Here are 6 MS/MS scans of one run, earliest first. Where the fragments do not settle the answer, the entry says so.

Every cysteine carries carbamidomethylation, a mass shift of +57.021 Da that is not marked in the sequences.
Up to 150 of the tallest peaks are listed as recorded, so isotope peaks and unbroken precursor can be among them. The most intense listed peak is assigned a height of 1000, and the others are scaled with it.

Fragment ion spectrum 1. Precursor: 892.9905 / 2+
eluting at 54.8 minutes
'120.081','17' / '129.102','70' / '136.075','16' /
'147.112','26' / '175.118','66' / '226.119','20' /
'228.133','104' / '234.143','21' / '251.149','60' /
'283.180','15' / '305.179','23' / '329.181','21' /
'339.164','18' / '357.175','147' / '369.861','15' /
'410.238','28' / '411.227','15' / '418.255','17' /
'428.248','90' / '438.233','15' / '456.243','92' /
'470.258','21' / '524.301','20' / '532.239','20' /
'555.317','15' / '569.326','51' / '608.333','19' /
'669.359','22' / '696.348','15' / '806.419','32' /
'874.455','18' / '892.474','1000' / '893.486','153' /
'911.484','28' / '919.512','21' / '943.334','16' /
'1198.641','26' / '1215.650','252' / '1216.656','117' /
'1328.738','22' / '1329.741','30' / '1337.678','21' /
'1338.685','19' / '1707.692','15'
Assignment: GGLEVLPQALHNHLASK at M+1
Probability correct: 0.99
Other candidates: none close
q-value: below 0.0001
Ion assignments: y1-H2O 129.102, y1 147.112, internal-PQ 226.119, b3 228.133, y2 234.143, internal-LH 251.149, y3 305.179, a4 329.181, b4-H2O 339.164, b4 357.175, internal-LPQA 410.238, a5 428.248, b5-H2O 438.233, b5 456.243, y5 555.317, b6 569.326, y11 2+ 608.333, y6 669.359, y7 806.419, y8 919.512, y11 1215.650, y11 isotope 1216.656, y12 1328.738, y12 isotope 1329.741

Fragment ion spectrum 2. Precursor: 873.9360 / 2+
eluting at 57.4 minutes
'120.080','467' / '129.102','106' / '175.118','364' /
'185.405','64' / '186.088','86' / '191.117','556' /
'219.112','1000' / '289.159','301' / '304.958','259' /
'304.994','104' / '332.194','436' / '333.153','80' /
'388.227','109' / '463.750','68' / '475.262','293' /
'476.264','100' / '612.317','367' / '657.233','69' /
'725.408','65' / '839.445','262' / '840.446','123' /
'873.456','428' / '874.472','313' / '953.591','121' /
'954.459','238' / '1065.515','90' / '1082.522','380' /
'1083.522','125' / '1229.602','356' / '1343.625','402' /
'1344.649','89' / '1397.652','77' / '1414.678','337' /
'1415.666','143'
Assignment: AFIANFQDNLHSVNR at M+1
Probability correct: 0.99
Other candidates: none close
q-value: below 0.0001
Ion assignments: F immonium 120.080, y1 175.118, internal-AN 186.088, a2 191.117, b2 219.112, y2 289.159, b3 332.194, internal-ANF 333.153, y3 388.227, y4 475.262, y4 isotope 476.264, y5 612.317, y6 725.408, y7 839.445, y7 isotope 840.446, y8 954.459, y9-NH3 1065.515, y9 1082.522, y9 isotope 1083.522, y10 1229.602, y11 1343.625, y12-NH3 1397.652, y12 1414.678

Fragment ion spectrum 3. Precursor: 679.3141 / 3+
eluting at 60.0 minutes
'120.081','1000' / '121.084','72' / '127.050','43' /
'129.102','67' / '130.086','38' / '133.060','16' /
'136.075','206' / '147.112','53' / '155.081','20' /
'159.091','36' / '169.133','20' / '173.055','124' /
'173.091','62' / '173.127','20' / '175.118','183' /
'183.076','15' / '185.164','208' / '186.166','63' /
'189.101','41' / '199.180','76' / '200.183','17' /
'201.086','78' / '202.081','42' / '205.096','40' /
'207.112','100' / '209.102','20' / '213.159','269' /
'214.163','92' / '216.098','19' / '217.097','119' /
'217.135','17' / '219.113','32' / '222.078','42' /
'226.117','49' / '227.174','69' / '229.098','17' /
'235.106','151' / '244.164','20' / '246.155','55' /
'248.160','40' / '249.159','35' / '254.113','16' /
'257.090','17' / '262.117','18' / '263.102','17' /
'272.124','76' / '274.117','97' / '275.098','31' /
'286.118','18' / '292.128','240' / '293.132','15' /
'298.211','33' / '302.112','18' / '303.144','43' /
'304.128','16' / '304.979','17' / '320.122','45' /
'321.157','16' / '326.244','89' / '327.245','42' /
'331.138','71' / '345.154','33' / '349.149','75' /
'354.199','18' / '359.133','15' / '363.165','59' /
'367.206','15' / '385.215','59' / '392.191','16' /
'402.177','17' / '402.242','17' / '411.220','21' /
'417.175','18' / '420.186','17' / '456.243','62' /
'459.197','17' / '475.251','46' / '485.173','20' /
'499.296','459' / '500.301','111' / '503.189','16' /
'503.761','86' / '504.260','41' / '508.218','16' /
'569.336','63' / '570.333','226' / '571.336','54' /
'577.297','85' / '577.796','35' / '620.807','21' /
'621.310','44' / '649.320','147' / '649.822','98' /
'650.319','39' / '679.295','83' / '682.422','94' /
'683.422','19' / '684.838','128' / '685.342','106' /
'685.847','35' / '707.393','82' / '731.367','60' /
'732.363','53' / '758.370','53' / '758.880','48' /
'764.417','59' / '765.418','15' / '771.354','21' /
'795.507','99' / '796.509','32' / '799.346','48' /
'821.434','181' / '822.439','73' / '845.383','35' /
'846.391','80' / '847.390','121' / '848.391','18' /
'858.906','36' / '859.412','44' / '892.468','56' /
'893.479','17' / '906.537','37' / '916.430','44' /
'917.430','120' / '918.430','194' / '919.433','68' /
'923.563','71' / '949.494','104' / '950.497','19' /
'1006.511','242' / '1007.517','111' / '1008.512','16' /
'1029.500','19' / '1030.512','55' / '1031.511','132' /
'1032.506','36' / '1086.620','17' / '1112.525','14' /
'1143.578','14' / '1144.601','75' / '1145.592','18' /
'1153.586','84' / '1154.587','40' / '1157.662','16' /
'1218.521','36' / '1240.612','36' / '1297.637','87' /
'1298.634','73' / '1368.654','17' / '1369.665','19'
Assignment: GN(+0.98)FGGSFAGSFGGAGGHAPGVAR
Probability correct: 0.98
Other candidates: none close
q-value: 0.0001
Ion assignments: F immonium 120.081, F immonium isotope 121.084, internal-PG 155.081, b2 173.055, y1 175.118, internal-GGS 202.081, internal-FG 205.096, internal-SF-CO 207.112, internal-HA 209.102, internal-AGS 216.098, internal-SF-H2O 217.097, internal-FA 219.113, internal-APG 226.117, internal-SF 235.106, y2 246.155, internal-FGG 262.117, internal-N(+0.98)F 263.102, a3 292.128, a3 isotope 293.132, b3-H2O 302.112, b3 320.122, internal-FGGS 349.149, y7 2+ 354.199, b4-H2O 359.133, internal-GSFA 363.165, y4-NH3 385.215, y4 402.242, y9 2+ 411.220, y11 2+ 475.251, y5 499.296, y5 isotope 500.301, b6-H2O 503.189, y12 2+ 503.761, y12 2+ isotope 504.260, y6 570.333, y6 isotope 571.336, y13 2+ 577.297, y13 2+ isotope 577.796, y14 2+ 620.807, y15 2+ 649.320, y15 2+ isotope 649.822, y15 2+ 2nd isotope 650.319, y16 2+ 684.838, y16 2+ isotope 685.342, y16 2+ 2nd isotope 685.847, y7 707.393, y17 2+ 758.370, y8 764.417, y8 isotope 765.418, y9 821.434, y9 isotope 822.439, y20 2+ 858.906, y20 2+ isotope 859.412, y10 892.468, y10 isotope 893.479, y11 949.494, y11 isotope 950.497, y12 1006.511, y12 isotope 1007.517, y12 2nd isotope 1008.512, y13 1153.586, y13 isotope 1154.587, y14 1240.612, y15 1297.637, y15 isotope 1298.634, y16 1368.654, y16 isotope 1369.665

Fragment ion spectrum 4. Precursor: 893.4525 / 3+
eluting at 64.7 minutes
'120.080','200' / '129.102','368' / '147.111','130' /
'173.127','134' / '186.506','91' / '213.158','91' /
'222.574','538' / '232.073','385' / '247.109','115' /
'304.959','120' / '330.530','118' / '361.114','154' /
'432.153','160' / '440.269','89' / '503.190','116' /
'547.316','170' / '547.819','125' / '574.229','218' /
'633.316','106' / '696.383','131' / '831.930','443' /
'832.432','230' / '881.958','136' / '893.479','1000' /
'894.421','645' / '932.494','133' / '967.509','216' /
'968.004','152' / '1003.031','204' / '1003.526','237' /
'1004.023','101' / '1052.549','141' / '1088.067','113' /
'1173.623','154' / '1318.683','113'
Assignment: CAEAAAVAATVPGSGVGDAGLRPPMVPR at M+1
Probability correct: 0.90
Other candidates: none close
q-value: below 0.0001
Ion assignments: b2 232.073, b3 361.114, b4 432.153, b5 503.190, y10 2+ 547.316, y10 2+ isotope 547.819, b6 574.229, y6 696.383, y17 2+ 831.930, y17 2+ isotope 832.432, y20 2+ 967.509, y20 2+ isotope 968.004, y21 2+ 1003.031, y21 2+ isotope 1003.526, y21 2+ 2nd isotope 1004.023

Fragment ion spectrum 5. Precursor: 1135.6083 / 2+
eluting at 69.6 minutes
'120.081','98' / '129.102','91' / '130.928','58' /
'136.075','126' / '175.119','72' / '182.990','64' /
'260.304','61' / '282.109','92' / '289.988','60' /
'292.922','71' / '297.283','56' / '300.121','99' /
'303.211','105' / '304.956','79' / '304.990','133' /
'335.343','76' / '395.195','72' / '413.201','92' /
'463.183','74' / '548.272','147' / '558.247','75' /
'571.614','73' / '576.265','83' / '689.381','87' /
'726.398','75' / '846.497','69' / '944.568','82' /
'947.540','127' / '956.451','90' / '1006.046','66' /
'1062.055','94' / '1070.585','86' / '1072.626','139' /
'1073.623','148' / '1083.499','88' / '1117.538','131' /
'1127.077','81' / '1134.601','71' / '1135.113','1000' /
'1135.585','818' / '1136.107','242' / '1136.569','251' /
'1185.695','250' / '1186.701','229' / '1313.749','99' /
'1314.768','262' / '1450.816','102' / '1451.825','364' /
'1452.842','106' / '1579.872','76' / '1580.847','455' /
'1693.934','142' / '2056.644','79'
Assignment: YPDSILEHQIQVRPFNALK at M+2
Probability correct: 0.75
Other candidates: YPDSILEHQ(+0.98)IQVRPFNALK at M+1 0.10
The extra dalton could be deamidation or an isotope peak.
Ion assignments, assuming the first: F immonium 120.081, y1-H2O 129.102, Y immonium 136.075, internal-PDS-H2O 282.109, internal-PDS 300.121, internal-PDSI 413.201, b4 463.183, a5 548.272, b5-H2O 558.247, b5 576.265, y8 944.568, y9 1072.626, y9 isotope 1073.623, b9 1083.499, parent 2+ 1134.601, y10 1185.695, y10 isotope 1186.701, y11 1313.749, y12 1450.816, y12 isotope 1451.825, y13 1579.872

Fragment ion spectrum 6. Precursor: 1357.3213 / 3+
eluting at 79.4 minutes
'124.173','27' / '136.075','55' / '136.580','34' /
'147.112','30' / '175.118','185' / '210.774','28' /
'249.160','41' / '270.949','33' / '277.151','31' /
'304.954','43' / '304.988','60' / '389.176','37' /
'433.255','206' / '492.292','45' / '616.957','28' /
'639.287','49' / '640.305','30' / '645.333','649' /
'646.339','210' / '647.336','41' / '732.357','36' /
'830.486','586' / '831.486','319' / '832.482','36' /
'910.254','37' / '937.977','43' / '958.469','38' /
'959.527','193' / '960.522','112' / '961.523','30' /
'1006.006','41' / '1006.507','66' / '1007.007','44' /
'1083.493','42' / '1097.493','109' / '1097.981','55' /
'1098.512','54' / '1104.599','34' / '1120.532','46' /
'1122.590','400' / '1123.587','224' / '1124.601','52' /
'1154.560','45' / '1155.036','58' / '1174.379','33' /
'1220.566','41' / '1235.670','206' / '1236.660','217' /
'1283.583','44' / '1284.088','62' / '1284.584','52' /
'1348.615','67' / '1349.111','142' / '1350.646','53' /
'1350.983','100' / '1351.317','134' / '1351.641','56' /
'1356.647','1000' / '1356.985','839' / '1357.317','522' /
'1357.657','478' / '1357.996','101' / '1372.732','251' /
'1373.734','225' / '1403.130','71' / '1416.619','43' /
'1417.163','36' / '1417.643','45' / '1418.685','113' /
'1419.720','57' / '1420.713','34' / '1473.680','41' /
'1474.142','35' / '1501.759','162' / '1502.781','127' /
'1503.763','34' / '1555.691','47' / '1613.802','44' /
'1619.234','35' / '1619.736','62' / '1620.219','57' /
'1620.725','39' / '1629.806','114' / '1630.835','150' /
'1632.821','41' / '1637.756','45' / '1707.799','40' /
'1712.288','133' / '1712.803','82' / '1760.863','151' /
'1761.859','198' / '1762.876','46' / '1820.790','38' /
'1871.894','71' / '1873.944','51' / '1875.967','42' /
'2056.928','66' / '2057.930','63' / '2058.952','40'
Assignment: LYRPDSPQYQAVSMAYGEHLMQEHLYEPAGLVFAR at M+3
Probability correct: 0.99
Other candidates: none close
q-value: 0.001
Ion assignments: Y immonium 136.075, y1 175.118, a2 249.160, b2 277.151, internal-PQY 389.176, b3 433.255, y4 492.292, b5 645.333, b5 isotope 646.339, b6 732.357, y8 830.486, y8 isotope 831.486, y8 2nd isotope 832.482, y9 959.527, y17 2+ 1006.006, y17 2+ isotope 1006.507, y17 2+ 2nd isotope 1007.007, b19 2+ 1097.493, y10-H2O 1104.599, b9 1120.532, y10 1122.590, y10 isotope 1123.587, y11 1235.670, b22 2+ 1283.583, b22 2+ isotope 1284.088, b22 2+ 2nd isotope 1284.584, parent-NH3 3+ 1350.646, parent-NH3 3+ isotope 1350.983, parent-NH3 3+ 2nd isotope 1351.317, parent-NH3 3+ 3rd isotope 1351.641, y12 1372.732, y12 isotope 1373.734, b24 2+ 1416.619, b12 1418.685, y13 1501.759, b27 2+ 1619.234, b27 2+ isotope 1619.736, y14 1629.806, b15 1707.799, y15 1760.863, y15 isotope 1761.859, y15 2nd isotope 1762.876, y16 1873.944, b18 2056.928, b18 isotope 2057.930

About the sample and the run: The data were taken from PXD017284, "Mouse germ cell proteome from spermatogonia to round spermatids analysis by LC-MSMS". Source species: Mus musculus. Sample details: material: male germ cells; fraction: fraction 4. Peptides were generated by digestion with trypsin. Measured on Q Exactive HF (HCD).